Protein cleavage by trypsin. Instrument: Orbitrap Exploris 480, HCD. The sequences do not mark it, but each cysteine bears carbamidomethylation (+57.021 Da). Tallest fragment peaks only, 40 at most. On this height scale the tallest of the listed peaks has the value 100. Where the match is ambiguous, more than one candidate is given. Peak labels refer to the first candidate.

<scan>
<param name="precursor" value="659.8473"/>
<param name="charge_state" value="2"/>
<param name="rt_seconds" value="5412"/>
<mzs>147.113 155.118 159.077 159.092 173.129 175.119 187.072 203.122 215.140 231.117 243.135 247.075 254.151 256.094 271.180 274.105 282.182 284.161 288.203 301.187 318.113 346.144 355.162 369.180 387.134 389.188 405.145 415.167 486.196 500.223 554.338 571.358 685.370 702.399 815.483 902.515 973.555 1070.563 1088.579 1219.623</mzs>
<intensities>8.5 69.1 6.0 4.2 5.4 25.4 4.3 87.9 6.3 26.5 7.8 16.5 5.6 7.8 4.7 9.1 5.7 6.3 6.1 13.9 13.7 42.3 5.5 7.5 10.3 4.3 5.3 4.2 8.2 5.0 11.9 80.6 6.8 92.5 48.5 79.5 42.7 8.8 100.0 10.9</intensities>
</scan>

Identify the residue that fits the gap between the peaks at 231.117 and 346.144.
Difference 115.027, in line with aspartate (D) (residue mass 115.027).

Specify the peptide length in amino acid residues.
Number of residues: 12.

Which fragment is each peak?
1088.579 [y10] | 702.399 [y6] | 203.122 [a2] | 571.358 [y5] | 902.515 [y8] | 815.483 [y7] | 973.555 [y9] | 346.144 [b3] | 231.117 [b2] | 175.119 [y1] | 247.075 [internal MD] | 318.113 [internal MDA] | 1219.623 [y11] | 274.105 [internal DAS] | 1070.563 [y10-H2O] | 256.094 [internal DAS-H2O] | 685.370 [y6-NH3] | 284.161 [internal PSV] | 288.203 [y2] | 159.077 [internal AS] | 405.145 [internal MDAS] | 271.180 [y2-NH3] | 187.072 [internal DA]

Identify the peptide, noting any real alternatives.
VMDASIMPSVIR
Probability correct: 99%
Runners-up: none close

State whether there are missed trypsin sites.
No missed cleavages.

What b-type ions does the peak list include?
b2 and b3.

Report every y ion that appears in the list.
y1, y2, y5, y6, y7, y8, y9, y10 and y11.

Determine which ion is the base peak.
What appears at m/z 1088.579 is y10, namely the last 10 residues (DASIMPSVIR), charge 1+.